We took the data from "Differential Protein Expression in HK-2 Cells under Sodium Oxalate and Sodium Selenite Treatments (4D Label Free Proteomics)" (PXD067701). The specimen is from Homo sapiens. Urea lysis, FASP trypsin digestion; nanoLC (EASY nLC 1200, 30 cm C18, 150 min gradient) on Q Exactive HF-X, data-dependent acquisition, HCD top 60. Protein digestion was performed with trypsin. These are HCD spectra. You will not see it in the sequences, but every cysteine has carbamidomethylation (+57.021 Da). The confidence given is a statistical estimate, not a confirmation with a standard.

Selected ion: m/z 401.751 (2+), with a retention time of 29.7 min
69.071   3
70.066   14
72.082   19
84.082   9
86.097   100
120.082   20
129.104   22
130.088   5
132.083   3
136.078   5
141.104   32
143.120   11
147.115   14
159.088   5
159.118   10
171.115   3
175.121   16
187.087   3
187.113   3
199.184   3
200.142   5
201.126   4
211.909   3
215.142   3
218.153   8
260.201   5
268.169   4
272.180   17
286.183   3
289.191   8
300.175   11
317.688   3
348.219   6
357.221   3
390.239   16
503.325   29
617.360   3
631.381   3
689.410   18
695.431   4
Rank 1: IWITAAK
Assignment confidence: 0.99
Mods: none
Molecular formula: C39H63N9O9
Bond coverage: 6 of 6
From protein: Pre-mRNA-processing factor 6 (PRPF6, O94906)
Location: 466-472
Observed mass: 801.487 Da
Peptide ends: one end was not made by the enzyme
Ions assigned:
147.115 y1
218.153 y2
289.191 y3
390.239 y4
503.325 y5
689.410 y6
300.175 b2
129.104 y1-H2O
130.088 y1-NH3
200.142 y2-H2O
201.126 y2-NH3
187.113 y4-NH3++
272.180 a2
215.142 IT internal
357.221 ITAA internal
84.082 imm K-NH3
86.097 imm L/I